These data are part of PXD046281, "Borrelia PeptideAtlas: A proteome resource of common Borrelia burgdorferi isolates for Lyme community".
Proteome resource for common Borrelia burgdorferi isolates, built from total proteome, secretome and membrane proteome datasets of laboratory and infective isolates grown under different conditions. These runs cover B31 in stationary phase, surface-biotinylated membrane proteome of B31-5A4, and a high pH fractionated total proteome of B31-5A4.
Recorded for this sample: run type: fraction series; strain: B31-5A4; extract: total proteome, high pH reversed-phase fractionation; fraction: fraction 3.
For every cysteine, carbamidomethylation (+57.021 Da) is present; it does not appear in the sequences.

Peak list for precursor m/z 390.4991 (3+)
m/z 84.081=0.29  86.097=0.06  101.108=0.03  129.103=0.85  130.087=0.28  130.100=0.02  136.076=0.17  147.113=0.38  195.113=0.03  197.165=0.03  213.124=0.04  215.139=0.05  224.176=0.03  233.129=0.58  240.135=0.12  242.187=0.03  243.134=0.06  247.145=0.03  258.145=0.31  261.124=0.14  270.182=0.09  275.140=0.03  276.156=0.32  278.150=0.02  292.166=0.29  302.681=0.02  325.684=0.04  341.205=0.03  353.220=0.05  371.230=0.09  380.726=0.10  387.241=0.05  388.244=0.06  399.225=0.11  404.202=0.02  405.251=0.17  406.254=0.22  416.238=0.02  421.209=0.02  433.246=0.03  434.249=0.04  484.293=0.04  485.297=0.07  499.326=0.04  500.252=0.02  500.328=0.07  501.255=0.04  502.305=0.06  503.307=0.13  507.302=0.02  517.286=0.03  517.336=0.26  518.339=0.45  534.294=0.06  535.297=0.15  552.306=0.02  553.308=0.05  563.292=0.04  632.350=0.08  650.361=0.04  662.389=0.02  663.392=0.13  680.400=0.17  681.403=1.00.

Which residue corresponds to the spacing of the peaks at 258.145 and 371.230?
They sit 113.085 apart, and that matches leucine or isoleucine (L/I) (residue mass 113.084).

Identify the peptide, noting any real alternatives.
KEIS[+79.9663]LY[+79.9663]EK, almost certain, 99%

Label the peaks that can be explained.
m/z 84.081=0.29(imm(K-NH3))  86.097=0.06(imm(L/I))  101.108=0.03(a1+)  129.103=0.85(y1-H2O+)  130.087=0.28(y1-NH3+)  130.100=0.02(unassigned)  136.076=0.17(imm(Y))  147.113=0.38(y1+)  195.113=0.03(unassigned)  197.165=0.03(unassigned)  213.124=0.04(unassigned)  215.139=0.05(unassigned)  224.176=0.03(unassigned)  233.129=0.58(unassigned)  240.135=0.12(b2-H2O+)  242.187=0.03(unassigned)  243.134=0.06(unassigned)  247.145=0.03(unassigned)  258.145=0.31(b2+)  261.124=0.14(unassigned)  270.182=0.09(unassigned)  275.140=0.03(unassigned)  276.156=0.32(y2+)  278.150=0.02(unassigned)  292.166=0.29(unassigned)  302.681=0.02(unassigned)  325.684=0.04(unassigned)  341.205=0.03(unassigned)  353.220=0.05(b3-H2O+)  371.230=0.09(b3+)  380.726=0.10(unassigned)  387.241=0.05(unassigned)  388.244=0.06(unassigned)  399.225=0.11(unassigned)  404.202=0.02(unassigned)  405.251=0.17(unassigned)  406.254=0.22(unassigned)  416.238=0.02(unassigned)  421.209=0.02(unassigned)  433.246=0.03(unassigned)  434.249=0.04(unassigned)  484.293=0.04(unassigned)  485.297=0.07(unassigned)  499.326=0.04(unassigned)  500.252=0.02(unassigned)  500.328=0.07(unassigned)  501.255=0.04(unassigned)  502.305=0.06(unassigned)  503.307=0.13(unassigned)  507.302=0.02(unassigned)  517.286=0.03(unassigned)  517.336=0.26(unassigned)  518.339=0.45(unassigned)  534.294=0.06(unassigned)  535.297=0.15(unassigned)  552.306=0.02(unassigned)  553.308=0.05(unassigned)  563.292=0.04(unassigned)  632.350=0.08(unassigned)  650.361=0.04(unassigned)  662.389=0.02(unassigned)  663.392=0.13(unassigned)  680.400=0.17(unassigned)  681.403=1.00(unassigned).

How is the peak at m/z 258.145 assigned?
The peak at m/z 258.145 belongs to b2+, i.e. the first 2 residues (KE), charge 1+.